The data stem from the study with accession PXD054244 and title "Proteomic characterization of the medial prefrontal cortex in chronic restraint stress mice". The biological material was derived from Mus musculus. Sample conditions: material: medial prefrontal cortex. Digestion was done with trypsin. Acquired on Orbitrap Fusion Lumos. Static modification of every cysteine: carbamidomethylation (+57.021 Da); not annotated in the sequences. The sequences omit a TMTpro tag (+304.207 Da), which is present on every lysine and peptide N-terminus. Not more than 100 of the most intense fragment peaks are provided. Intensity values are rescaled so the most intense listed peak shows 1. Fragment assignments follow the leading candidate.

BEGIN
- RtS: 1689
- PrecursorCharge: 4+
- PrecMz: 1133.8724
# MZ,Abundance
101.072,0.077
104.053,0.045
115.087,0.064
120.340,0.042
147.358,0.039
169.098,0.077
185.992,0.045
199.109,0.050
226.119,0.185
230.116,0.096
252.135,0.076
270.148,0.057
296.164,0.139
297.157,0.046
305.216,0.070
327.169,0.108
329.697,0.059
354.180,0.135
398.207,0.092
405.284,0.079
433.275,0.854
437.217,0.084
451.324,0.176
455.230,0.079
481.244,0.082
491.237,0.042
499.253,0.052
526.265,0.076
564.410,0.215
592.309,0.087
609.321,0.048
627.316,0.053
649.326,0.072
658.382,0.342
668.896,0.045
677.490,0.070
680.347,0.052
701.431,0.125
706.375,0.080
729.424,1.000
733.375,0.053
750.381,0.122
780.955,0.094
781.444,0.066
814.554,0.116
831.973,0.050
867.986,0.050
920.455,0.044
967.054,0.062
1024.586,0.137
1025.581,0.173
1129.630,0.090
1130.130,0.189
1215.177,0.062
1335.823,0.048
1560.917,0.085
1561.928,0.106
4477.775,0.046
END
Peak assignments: 101.072 Imm-Q, 169.098 AP internal, 199.109 PT internal, 226.119 PQ internal, 230.116 QT internal, 252.135 TPA-18 internal, 270.148 TPA internal, 296.164 PPT internal, 297.157 PQA internal, 305.216 cleaved tag, 327.169 TPQ internal, 354.180 PQQ internal, 398.207 QTPA internal, 405.284 a_1, 433.275 b_1, 451.324 y_1, 455.230 TPQQ internal, 491.237 PQHQ internal, 499.253 PATQT internal, 526.265 PTQAQ internal, 564.410 y_2, 627.316 PATQTQ internal, 658.382 b_3, 677.490 y_3, 701.431 a_4, 729.424 b_4, 780.955 y_10(2+), 814.554 y_4, 1024.586 b_7, 1025.581 b_7 iso1, 1129.630 y_17(2+), 1130.130 y_17(2+) iso1, 1560.917 y_10, 1561.928 y_10 iso1
Match: QPQAPPTPQQTPATQTQGLPTQAQATPQHQQQHLLK (90%)
Modified residues: only the fixed ones; Theoretical neutral mass: 4531.4181 Da; Backbone bonds with an ion: 10 of 35; Species: Mus musculus; Neutral mass: 4531.460 Da